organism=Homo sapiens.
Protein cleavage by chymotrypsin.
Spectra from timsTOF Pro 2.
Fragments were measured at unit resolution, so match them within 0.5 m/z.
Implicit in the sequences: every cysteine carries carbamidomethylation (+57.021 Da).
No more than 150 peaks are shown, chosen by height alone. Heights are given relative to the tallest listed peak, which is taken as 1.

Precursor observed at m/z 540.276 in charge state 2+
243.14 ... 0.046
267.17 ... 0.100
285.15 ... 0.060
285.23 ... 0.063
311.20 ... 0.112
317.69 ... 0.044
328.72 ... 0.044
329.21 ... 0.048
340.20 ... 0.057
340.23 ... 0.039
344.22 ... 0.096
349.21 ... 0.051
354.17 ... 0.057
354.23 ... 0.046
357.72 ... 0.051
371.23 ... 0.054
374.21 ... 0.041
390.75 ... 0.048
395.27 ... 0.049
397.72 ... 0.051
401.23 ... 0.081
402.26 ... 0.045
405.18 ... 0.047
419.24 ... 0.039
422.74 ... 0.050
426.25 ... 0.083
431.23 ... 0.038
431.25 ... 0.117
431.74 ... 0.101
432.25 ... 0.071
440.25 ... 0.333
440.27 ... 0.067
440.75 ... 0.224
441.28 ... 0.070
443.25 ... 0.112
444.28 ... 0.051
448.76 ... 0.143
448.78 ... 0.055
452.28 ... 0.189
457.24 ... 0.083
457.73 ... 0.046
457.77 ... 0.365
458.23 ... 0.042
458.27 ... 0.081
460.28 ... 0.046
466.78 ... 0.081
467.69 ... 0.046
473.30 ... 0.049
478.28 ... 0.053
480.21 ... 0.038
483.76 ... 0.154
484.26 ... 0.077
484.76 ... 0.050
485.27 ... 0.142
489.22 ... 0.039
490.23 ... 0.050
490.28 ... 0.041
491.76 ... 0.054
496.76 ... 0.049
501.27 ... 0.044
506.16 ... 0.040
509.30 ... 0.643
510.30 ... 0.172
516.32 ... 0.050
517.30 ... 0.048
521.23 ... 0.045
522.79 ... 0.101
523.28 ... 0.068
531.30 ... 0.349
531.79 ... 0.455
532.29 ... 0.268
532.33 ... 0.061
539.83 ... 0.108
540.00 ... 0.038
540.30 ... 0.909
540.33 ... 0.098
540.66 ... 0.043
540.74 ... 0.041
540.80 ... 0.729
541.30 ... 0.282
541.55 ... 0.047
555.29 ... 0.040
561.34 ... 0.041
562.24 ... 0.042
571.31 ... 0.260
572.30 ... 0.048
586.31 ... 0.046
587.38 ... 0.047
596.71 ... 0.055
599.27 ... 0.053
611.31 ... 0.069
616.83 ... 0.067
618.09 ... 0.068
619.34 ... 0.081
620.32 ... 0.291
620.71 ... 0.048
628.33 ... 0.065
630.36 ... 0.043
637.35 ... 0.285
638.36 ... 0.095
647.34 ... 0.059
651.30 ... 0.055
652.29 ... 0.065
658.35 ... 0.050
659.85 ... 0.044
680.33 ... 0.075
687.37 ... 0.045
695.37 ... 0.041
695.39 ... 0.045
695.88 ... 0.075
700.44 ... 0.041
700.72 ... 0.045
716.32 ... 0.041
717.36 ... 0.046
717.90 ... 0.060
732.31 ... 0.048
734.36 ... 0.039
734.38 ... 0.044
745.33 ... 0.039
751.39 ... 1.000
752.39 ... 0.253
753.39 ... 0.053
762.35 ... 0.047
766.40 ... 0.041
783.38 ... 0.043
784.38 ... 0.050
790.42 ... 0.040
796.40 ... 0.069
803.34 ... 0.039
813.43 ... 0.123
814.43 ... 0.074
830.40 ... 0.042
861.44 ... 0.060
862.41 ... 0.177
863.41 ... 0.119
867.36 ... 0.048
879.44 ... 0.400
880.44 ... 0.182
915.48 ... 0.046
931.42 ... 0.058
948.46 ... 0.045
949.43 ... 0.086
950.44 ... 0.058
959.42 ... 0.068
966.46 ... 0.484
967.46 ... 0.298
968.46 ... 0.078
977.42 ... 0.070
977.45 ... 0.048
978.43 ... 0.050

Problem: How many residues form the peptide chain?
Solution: 10 amino acid residues.

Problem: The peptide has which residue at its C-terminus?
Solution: F, phenylalanine.

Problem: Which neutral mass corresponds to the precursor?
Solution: From (m/z − 1.00728) × 2 we get 1078.537 Da.

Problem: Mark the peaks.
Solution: y2 +TF at 267.17, y3 +K at 395.27, y4 +G at 452.28, y5 +G at 509.30, y6 +Q at 637.35, y7 +N at 751.39, y8 +Q at 879.44, y8^2 at 440.25, y9 +S at 966.46, y9^2 at 483.76, b3 +LSQ at 329.21, b4 +N at 443.25, b5 +Q at 571.31, b6 +G at 628.33, b8 +GK at 813.43, b9^2 +T at 457.77, y6-H2O at 619.34, y6-NH3 at 620.32, y8-H2O at 861.44, y8-NH3 at 862.41, y9-H2O at 948.46, y9-NH3 at 949.43, b3-H2O at 311.20, b4-NH3 at 426.25, b6-NH3 at 611.31, b8-NH3 at 796.40, precursor-H2O^2 at 531.30, y5 isotope at 510.30, b5 isotope at 572.30, y6 isotope at 638.36, y7 isotope at 752.39, b8 isotope at 814.43, y8-NH3 isotope at 863.41, y8 isotope at 880.44, y9-NH3 isotope at 950.44, y9 isotope at 967.46

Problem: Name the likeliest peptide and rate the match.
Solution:
1. LSQNQGGKTF [99%]

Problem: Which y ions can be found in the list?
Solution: y2, y3, y4, y5, y6, y7, y8 and y9.